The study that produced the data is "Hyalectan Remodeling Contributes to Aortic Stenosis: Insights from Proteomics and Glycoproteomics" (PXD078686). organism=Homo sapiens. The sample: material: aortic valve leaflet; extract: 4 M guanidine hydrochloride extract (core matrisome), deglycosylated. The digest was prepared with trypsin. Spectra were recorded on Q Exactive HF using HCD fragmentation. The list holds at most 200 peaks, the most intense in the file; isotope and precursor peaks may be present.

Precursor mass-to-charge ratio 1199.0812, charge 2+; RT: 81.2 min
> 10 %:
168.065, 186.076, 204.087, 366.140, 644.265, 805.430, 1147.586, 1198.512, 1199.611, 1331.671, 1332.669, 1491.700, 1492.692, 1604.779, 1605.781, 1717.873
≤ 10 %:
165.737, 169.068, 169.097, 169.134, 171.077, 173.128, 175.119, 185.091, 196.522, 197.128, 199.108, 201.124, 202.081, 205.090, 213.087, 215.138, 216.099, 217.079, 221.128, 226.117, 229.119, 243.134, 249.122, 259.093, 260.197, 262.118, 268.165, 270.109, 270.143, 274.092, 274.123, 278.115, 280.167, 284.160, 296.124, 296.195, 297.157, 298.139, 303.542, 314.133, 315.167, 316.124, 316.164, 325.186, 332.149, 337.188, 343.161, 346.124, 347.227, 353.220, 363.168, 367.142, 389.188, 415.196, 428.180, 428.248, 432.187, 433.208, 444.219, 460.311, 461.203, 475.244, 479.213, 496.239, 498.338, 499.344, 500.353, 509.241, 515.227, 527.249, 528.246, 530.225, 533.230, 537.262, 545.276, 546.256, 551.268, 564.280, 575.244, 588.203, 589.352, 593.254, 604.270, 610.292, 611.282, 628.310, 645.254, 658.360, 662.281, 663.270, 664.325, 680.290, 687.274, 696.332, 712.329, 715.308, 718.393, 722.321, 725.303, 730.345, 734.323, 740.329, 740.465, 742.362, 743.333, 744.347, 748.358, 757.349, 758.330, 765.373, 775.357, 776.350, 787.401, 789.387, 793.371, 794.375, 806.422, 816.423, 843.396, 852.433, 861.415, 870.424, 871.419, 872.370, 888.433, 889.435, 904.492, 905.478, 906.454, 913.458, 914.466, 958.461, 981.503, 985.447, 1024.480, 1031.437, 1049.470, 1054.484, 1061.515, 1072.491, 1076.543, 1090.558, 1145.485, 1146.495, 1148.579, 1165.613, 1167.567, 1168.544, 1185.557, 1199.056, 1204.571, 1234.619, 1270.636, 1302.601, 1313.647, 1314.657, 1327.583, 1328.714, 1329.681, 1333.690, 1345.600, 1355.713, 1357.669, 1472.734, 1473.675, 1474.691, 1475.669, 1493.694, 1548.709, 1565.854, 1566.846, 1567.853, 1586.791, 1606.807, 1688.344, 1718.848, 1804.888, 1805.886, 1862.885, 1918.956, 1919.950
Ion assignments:
y2 +LK: 260.197
y3 +S: 347.227
y4 +L: 460.311
y5 +E: 589.352
y6 +E: 718.393
y7 +S: 805.430
y8 +V: 904.492
y10 +GE: 1090.558
y11 +G: 1147.586
y12 +S: 1234.619
y13 +P: 1331.671
y14 +C[+57.0215]: 1491.700
y15 +L: 1604.779
y16 +L: 1717.873
y17 +S: 1804.888
y18 +N: 1918.956
b3 +ETT: 332.149
b4 +F: 479.213
b5 +N: 593.254
b6 +S: 680.290
b7 +L: 793.371
b8 +L: 906.454
y13-H2O: 1313.647
y14-H2O: 1473.675
y14-NH3: 1474.691
y15-H2O: 1586.791
b2-H2O: 213.087
b3-H2O: 314.133
b4-H2O: 461.203
b5-H2O: 575.244
b6-H2O: 662.281
b6-NH3: 663.270
b7-H2O: 775.357
b7-NH3: 776.350
b8-H2O: 888.433
b9-NH3: 1049.470
b14-H2O: 1475.669
a7: 765.373
int(SL-CO): 173.128
int(PS): 185.091
int(SL): 201.124
int(NS): 202.081
int(EL-CO): 215.138
int(SE): 217.079
int(TF-CO): 221.128
int(EV): 229.119
int(EL): 243.134
int(TF): 249.122
int(EE): 259.093
int(FN): 262.118
int(LC[+57.0215]): 274.123
int(NSL-H2O): 297.157
int(NSL): 315.167
int(GGEV): 343.161
int(SEE): 346.124
int(TFN): 363.168
int(PSGGE): 428.180
int(NSLL): 428.248
b7 M+1: 794.375
b8-H2O M+1: 889.435
y13-H2O M+1: 1314.657
y13 M+1: 1332.669
y14 M+1: 1492.692
y14 M+2: 1493.694
y15 M+1: 1605.781
y17 M+1: 1805.886
y18 M+1: 1919.950
Candidates, best first:
  ETTFNSLLC[+57.0215]PSGGEVSEELSLK, confident
Chemical formula: C102H165N25O39S
Monoisotopic mass: 2396.1417 Da
Mass error: +2.6 ppm
Backbone bonds with an ion: 17 of 21
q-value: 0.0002
Protein match: Alpha-2-macroglobulin (A2M, P01023)
Residues: 913-934
Observed mass: 2396.148 Da